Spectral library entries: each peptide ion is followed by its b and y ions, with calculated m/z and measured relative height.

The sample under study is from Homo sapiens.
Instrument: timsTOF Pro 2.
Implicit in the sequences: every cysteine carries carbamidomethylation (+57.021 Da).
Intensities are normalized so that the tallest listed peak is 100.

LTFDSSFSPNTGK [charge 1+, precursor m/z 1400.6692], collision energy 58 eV
477.234 62 b4
516.278 80 y5
603.310 68 y6
651.298 27 b6
837.410 79 y8
885.399 14 b8
924.442 86 y9
1039.469 100 y10
1254.564 57 b12

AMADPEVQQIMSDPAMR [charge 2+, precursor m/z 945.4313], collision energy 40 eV
203.085 14 b2
274.122 9 b3
306.159 18 y2
377.197 8 y3
389.149 40 b4
474.249 100 y4
486.202 11 b5
589.276 30 y5
615.244 20 b6
676.308 43 y6
714.313 60 b7
807.349 69 y7
842.371 11 b8
920.433 37 y8
970.430 30 b9
1048.491 29 y9
1083.514 37 b10
1176.550 34 y10
1214.554 24 b11
1275.618 9 y11
1301.586 9 b12
1404.661 2 y12
1416.613 15 b13
1501.714 21 y13
1584.703 7 b15
1616.741 2 y14
1687.778 5 y15

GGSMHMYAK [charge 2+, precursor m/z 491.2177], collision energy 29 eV
218.150 50 y2
381.213 55 y3
470.182 59 b5
512.254 70 y4
601.222 100 b6
649.313 94 y5
764.285 80 b7
780.353 73 y6
835.323 49 b8
867.385 39 y7
924.407 40 y8

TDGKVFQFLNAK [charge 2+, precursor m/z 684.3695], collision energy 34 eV
217.082 30 b2
218.150 49 y2
332.193 47 y3
402.198 22 b4
445.277 41 y4
501.267 100 b5
592.345 30 y5
648.335 32 b6
720.404 56 y6
776.394 18 b7
867.472 62 y7
923.462 30 b8
966.541 51 y8
1036.546 17 b9
1094.636 5 y9
1151.657 24 y10
1221.626 12 b11

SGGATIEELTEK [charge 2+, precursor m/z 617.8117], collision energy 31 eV
202.082 68 b3
273.119 45 b4
374.167 17 b5
377.203 42 y3
487.251 45 b6
490.287 34 y4
616.294 32 b7
619.330 48 y5
745.336 33 b8
748.372 100 y6
858.420 8 b9
861.456 59 y7
962.504 72 y8
1033.541 7 y9
1090.563 41 y10

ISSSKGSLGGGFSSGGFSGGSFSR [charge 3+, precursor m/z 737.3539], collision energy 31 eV
262.151 29 y2
349.167 22 y7++
409.219 17 y3
409.224 16 b9++
422.701 18 y8++
437.735 26 b10++
451.212 32 y9++
466.246 38 b11++
479.723 25 y10++
496.251 16 y4
503.282 16 b5
523.239 25 y11++
539.780 40 b12++
553.273 20 y5
560.304 18 b6
566.755 49 y12++
583.296 26 b13++
610.294 32 y6
626.812 23 b14++
640.289 19 y13++
647.336 8 b7
655.323 26 b15++
668.799 15 y14++
683.833 24 b16++
697.310 36 y15++
697.326 100 y7
725.821 16 y16++
757.368 22 b17++
760.420 20 b8
782.363 9 y17++
800.884 36 b18++
817.441 16 b9
829.394 18 b19++
844.395 56 y8
857.905 23 b20++
874.463 3 b10
901.416 59 y9
901.421 44 b21++
931.484 51 b11
958.438 20 y10
961.953 9 y21++
974.955 8 b22++
1005.469 25 y22++
1045.470 70 y11
1048.985 21 y23++
1078.553 31 b12
1132.502 19 y12
1165.585 14 b13
1252.617 13 b14
1279.570 18 y13
1309.638 23 b15
1366.660 16 b16

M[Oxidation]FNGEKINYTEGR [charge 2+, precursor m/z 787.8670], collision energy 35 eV
723.313 91 b6
739.337 49 y6
836.397 14 b7
852.421 100 y7
980.516 57 y8
1109.559 57 y9
1166.580 92 y10
1280.623 63 y11

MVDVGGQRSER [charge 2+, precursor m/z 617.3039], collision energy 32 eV
391.194 55 y3
732.375 15 y6
789.396 15 y7
1003.492 100 y9
1059.489 71 b10